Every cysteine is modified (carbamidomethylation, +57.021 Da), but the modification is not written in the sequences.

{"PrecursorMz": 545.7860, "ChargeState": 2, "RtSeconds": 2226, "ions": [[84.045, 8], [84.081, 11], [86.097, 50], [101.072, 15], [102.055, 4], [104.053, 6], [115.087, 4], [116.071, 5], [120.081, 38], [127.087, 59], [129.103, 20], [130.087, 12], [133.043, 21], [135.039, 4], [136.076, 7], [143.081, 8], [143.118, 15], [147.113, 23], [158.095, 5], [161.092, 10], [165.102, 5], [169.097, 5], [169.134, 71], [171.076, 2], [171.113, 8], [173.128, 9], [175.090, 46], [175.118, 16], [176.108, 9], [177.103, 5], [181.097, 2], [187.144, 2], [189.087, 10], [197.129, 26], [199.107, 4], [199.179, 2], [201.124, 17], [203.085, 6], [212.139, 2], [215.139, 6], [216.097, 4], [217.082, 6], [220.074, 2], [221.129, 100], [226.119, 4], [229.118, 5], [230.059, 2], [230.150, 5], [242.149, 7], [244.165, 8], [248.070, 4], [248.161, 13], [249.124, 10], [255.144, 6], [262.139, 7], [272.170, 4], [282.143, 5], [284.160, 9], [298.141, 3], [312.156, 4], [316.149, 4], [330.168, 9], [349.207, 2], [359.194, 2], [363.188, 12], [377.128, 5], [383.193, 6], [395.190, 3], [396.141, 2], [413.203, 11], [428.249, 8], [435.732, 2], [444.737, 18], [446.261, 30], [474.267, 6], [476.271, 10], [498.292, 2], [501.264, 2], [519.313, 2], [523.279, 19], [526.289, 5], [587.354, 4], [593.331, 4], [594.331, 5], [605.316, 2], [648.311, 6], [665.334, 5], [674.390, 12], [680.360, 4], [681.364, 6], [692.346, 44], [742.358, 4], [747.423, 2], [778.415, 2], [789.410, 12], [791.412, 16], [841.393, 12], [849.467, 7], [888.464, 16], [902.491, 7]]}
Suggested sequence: TSLDSLTTPR 0.90
Precursor error: -8.4 ppm | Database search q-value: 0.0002 | From protein: Laminin subunit alpha 4 (LAMA4, A0ABI7VX17) | Residues: 618-627 | Organism: Felis catus
Fragment annotation: 175.12 [y1]; 272.17 [y2]; 474.27 [y4]; 587.35 [y5]; 674.39 [y6]; 789.41 [y7]; 902.49 [y8]; 189.09 [b2]; 158.10 [y1-NH3]; 255.14 [y2-NH3]; 171.08 [b2-H2O]; 284.16 [b3-H2O]; 161.09 [a2]; 86.10 [imm L/I]
Likely co-fragmented peptide: TFCSFPTTK, 2+, precursor 544.75. Ions: 147.11 [y1]; 248.16 [y2]; 249.12 [b2]; 349.21 [y3]; 446.26 [y4]; 593.33 [y5]; 680.36 [y6]

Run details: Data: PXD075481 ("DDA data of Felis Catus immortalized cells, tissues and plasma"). Organism of origin: Felis catus. Recorded for this sample: material: brain tissue; health: healthy. Digestion: trypsin. The fragmentation method was HCD, and the measurements were made on Q Exactive HF.